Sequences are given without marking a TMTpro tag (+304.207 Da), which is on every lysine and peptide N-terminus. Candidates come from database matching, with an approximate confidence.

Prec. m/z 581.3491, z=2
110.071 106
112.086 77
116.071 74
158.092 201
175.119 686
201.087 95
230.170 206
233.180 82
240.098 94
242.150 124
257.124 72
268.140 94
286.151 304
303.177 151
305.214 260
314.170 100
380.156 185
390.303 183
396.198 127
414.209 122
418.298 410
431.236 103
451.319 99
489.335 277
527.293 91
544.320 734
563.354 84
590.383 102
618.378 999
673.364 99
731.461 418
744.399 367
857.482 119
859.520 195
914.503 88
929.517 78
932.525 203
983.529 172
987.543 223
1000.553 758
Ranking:
- IAELQQR [secure, 99%]
Formula: C44[13C]7H89N13[15N]2O15; Calculated mass: 1160.6838 Da; Intensity explained: 69%; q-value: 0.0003; Protein: Nuclear mitotic apparatus protein 1 (Numa1, E9Q7G0); Order taken from the database: none
What each peak is: 175.12 = y1; 303.18 = y2; 431.24 = y3; 544.32 = y4; 673.36 = y5; 744.40 = y6; 418.30 = b1; 489.34 = b2; 618.38 = b3; 731.46 = b4; 859.52 = b5; 158.09 = y1-NH3; 286.15 = y2-NH3; 414.21 = y3-NH3; 527.29 = y4-NH3; 390.30 = a1; 590.38 = a3; 201.09 = internal AE; 242.15 = internal LQ; 257.12 = internal QQ; 314.17 = internal AEL; 112.09 = R-NH3 immonium; 305.21 = intact tag

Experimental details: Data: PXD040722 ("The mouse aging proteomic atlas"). Sample: Mus musculus. Experimental condition: strain: C57BL/6J; genotype: wild type; mixed in run: ages 6, 15, 24 and 30 months. The proteins had been digested by trypsin. Spectra were acquired on Orbitrap Fusion Lumos.